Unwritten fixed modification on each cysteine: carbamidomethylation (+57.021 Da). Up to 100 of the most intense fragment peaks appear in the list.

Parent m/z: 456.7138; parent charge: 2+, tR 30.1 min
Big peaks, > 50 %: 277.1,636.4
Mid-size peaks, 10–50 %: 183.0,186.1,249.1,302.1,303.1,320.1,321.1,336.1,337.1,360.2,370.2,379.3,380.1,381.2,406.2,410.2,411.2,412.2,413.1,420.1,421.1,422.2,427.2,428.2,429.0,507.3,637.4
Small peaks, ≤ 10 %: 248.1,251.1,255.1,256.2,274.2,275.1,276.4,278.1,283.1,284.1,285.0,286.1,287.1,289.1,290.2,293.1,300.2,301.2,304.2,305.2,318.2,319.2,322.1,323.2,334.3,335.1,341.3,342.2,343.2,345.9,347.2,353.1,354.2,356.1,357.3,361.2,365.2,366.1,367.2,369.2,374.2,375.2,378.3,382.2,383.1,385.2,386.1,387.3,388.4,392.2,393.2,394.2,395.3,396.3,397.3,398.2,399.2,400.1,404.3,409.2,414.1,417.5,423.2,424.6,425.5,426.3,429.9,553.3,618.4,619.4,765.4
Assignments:
ion	m/z
y2 +NR	289.1
y3 +A	360.2
y4 +F	507.3
y5 +E	636.4
y6 +E	765.4
b2 +FE	277.1
b3 +E	406.2
b4 +F	553.3
y3-18	342.2
y5-18	618.4
y5-17	619.4
a2	249.1
y3 13C	361.2
y5 13C	637.4
Proposed sequence: FEEFANR
Confidence: 98%
Competing matches: n/a
Modified residues: none; Chemical formula: C41H57N11O13; Theoretical neutral mass: 911.4137 Da; Error: -0.7 ppm; Matched intensity: 30%; Bond coverage: 5 of 6; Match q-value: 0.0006

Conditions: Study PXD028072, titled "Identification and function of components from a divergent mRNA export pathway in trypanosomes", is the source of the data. The sample under study is from Trypanosoma cruzi Dm28c. Recorded for this sample: strain: Dm28c; genotype: wild type. Digestion enzyme: trypsin. Analysis was carried out on LTQ Orbitrap XL ETD. Fragment m/z values are accurate only to about 0.5.